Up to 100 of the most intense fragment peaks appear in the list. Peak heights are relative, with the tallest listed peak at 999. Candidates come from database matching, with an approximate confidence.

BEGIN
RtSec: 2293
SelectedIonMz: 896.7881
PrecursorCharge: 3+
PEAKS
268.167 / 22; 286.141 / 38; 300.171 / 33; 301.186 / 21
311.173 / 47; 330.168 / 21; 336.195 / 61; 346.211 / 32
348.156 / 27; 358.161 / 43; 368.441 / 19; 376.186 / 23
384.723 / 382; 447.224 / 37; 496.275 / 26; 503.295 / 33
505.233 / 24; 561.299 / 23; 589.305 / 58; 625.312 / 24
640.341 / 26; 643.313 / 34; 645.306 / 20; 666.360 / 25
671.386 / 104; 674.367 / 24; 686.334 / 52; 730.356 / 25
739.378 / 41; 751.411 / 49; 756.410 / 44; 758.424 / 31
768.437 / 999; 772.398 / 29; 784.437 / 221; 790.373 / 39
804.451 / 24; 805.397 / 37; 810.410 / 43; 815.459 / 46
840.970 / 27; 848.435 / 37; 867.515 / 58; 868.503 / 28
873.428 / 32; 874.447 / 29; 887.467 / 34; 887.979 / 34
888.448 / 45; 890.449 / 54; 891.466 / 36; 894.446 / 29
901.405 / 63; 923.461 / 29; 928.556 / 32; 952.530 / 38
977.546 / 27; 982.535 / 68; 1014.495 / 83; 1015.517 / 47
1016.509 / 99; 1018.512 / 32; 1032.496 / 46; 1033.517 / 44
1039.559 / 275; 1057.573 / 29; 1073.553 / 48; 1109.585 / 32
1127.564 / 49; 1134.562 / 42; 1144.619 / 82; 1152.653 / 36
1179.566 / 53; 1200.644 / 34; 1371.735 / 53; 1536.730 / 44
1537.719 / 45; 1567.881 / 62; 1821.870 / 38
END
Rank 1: GLFEAADGGTIFLDEIGDVPPATQVR
How sure: probable
Formula: C120H186N30O40 | Monoisotopic mass: 2687.3443 Da | Error: -0.7 ppm | Share of listed intensity explained: 55% | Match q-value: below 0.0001
Peaks accounted for: 286.14 IGD internal | 300.17 b3-H2O | 336.20 y6++ | 348.16 FEA internal | 358.16 LDE internal | 376.19 FLD internal | 384.72 y7++ | 447.22 b4 | 503.30 y4 | 505.23 FLDE internal | 589.31 b6 | 671.39 y6 | 751.41 y7-NH3 | 768.44 y7 | 867.52 y8 | 901.41 b10-H2O | 982.54 y9 | 1014.50 b11-H2O | 1032.50 b11 | 1039.56 y10 | 1152.65 y11 | 1179.57 b12 | 1536.73 b15 | 1821.87 b18

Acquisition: The sample originates from Myxococcus xanthus. Sample details: material: cells; treatment: biotin 100 µM and cephalexin 35 µg/ml; time: 4 h; medium: 1% CTT liquid medium; extract: streptavidin enrichment of biotinylated proteins, on-bead tryptic digest. enzyme=trypsin. Fragmentation was carried out by HCD, with Orbitrap Exploris 480 as the instrument.